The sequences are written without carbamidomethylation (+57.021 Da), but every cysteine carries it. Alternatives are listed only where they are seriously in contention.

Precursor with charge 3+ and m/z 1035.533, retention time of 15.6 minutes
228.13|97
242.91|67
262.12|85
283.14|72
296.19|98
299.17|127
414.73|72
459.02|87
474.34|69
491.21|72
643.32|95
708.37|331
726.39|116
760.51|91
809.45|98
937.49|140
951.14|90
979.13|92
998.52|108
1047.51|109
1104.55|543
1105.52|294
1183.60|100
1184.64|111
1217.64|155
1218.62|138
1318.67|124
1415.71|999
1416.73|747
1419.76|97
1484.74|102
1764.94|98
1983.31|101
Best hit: VTINPNAVFNIQNYTPTIGSAYTLFSMK
Chance of being right: 0.90
Other possibilities: none
Modified residues: none; Formula: C142H218N34O42S; Explained intensity: 51%; Backbone bonds with an ion: 7 of 27; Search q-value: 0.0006; Protein match: Vacuolating cytotoxin domain-containing protein (HG562_03850, A0AAE7P9E8)
Assigned peaks: {"726.39": "y6", "1047.51": "y9", "1104.55": "y10", "1217.64": "y11", "1318.67": "y12", "1415.71": "y13", "708.37": "y13^2+", "809.45": "b8", "296.19": "b3-H2O", "228.13": "internal IN", "262.12": "internal FN", "283.14": "internal PNA", "643.32": "internal PNAVFN"}

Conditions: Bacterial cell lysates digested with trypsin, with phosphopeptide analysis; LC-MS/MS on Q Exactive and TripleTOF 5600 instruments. Sample conditions: organism: Helicobacter pylori. Protein digestion was performed with trypsin.